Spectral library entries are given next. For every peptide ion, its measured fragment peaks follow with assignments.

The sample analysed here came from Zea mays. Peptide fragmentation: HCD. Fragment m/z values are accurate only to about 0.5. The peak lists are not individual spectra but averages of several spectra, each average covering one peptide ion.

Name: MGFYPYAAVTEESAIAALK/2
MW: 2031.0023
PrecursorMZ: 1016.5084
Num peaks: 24
261.2 44
403.3 63
471.3 37 a4
586.5 16 y6
604.4 6
617.4 11
670.4 11
673.5 23 y7
759.5 14 b6
773.5 21
774.5 8
802.6 34 y8
854.5 8
886.6 7
943.6 10
1032.7 89 y10
1033.6 40 y10+i
1131.7 58 y11
1202.7 63 y12
1273.8 44 y13
1274.8 35 y13+i
1436.8 21 y14
1533.9 100 y15
1534.9 71 y15+i
How sure: almost certain, 99%

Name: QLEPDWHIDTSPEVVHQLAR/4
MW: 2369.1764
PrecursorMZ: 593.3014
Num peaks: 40
175.3 20 y1
196.3 24
197.3 62
214.3 21 a2
224.3 24 b2-18
225.3 20
227.2 24
244.2 24 y4^2
312.8 44 y5^2
324.3 24
353.3 24 b3-18
359.4 20 y3
431.0 23
487.4 56 y4
501.1 28
524.9 55 y9^2
525.6 36
535.0 35 y14^3
536.4 20
565.4 32
568.6 23 y10^2
589.1 43 prec-18^4
597.0 42 y15^3
619.2 21 y11^2
624.5 100 y5
625.5 33 y5+i
667.7 77 y17^3 or y12-18^2
676.7 39 y12^2
704.7 38
723.6 61 y6
724.5 24 y6+i
733.2 38 y13^2
757.6 22
758.6 34
766.1 31 b13-18^2
801.7 22 y14^2
822.6 27 y7
871.6 30
942.7 20 b16^2
1048.7 36 y9
How sure: almost certain, 99%

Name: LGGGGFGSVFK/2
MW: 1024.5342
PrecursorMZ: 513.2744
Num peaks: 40
129.3 20
130.2 8
136.0 10
143.1 21 a2
147.1 16 y1
159.1 6
171.1 29 b2
175.1 11
183.1 8
185.2 7
226.2 5
228.2 7 b3
240.2 5
276.2 5 y2-18
294.2 18 y2
314.2 5 a5
345.3 5
348.2 6
393.3 9 y3
459.4 6
480.4 6 y4
499.4 5
502.4 6
537.4 27 y5
538.4 6 y5+i
544.3 7
548.4 12
549.4 6
583.4 6
601.3 7
619.5 6
620.5 8
656.4 8
684.5 12 y6
741.5 13 y7
798.6 13 y8
855.5 44 y9
856.6 14 y9+i
912.5 100 y10
913.5 30 y10+i
How sure: almost certain, 99%

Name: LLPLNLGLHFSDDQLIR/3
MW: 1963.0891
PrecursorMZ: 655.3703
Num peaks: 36
393.4 3
398.3 6
495.4 9
529.4 36 y4
530.4 9 y4+i
591.4 8
608.5 9
644.5 24 y5
645.5 6 y5+i
669.6 3
707.7 24 y12^2
745.6 13
746.7 7
759.5 11 y6
760.5 4 y6+i
770.6 5
821.3 58 y14^2
846.5 55 y7
847.5 20 y7+i
860.8 9 y15-18^2
869.7 100 y15^2
870.6 18
993.6 70 y8
994.6 28 y8+i
1094.7 3
1112.6 4 y9-18
1130.6 51 y9
1131.6 25 y9+i
1132.6 6
1209.7 5
1243.7 10 y10
1300.7 27 y11
1301.7 17 y11+i
1413.9 6 y12
1414.9 4 y12+i
1527.9 4 y13
How sure: almost certain, 99%